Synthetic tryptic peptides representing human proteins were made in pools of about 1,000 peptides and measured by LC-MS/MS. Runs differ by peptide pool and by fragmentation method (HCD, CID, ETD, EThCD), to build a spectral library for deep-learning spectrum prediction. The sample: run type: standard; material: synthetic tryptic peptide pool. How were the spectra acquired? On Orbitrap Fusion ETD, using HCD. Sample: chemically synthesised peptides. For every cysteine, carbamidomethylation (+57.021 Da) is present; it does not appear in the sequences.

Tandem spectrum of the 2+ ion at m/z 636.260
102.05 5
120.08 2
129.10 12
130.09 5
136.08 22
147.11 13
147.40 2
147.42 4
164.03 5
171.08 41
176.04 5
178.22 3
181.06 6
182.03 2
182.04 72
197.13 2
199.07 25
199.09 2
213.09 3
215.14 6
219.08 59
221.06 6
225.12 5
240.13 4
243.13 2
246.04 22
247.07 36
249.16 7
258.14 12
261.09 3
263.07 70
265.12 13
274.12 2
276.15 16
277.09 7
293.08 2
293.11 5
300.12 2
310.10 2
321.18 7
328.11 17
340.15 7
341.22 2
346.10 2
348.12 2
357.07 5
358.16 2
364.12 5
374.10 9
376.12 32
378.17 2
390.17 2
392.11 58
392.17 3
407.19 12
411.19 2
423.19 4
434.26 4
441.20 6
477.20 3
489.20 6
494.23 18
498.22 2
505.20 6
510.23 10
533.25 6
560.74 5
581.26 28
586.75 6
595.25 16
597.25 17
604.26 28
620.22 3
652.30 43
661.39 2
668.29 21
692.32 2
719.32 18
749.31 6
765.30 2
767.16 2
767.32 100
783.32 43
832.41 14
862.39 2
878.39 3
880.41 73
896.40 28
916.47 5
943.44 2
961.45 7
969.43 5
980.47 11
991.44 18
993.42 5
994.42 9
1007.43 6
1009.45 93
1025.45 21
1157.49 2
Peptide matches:
1) DM[+15.9949]ELDASSMEK, confident, 99%
Cleavages seen: 9 of 10 | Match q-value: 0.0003
Labelled peaks:
* 767.32 = y7
* 1009.45 = y9
* 880.41 = y8
* 263.07 = b2
* 219.08 = int. SM
* 392.11 = b3
* 652.30 = y6
* 604.26 = precursor-CH4SO 2+
* 581.26 = y5
* 199.07 = b2-CH4SO
* 991.44 = y9-H2O
* 494.23 = y4
* 328.11 = b3-CH4SO
* 276.15 = y2
* 147.11 = y1
* 129.10 = y1-H2O
* 258.14 = y2-H2O
* 407.19 = y3
* 374.10 = b3-H2O
* 277.09 = int. M[+15.9949]E
* 340.15 = int. ELD-H2O
* 505.20 = b4
* 215.14 = int. EL-CO
* 749.31 = y7-H2O
* 441.20 = b4-CH4SO
* 364.12 = a3
* 102.05 = Imm-E
* 130.09 = y1-NH3
* 225.12 = int. EL-H2O
* 261.09 = int. ME
* 620.22 = b5
* 477.20 = y4-NH3
* 243.13 = int. EL
* 358.16 = int. ELD
* 862.39 = y8-H2O
* 348.12 = int. SME
* 390.17 = y3-NH3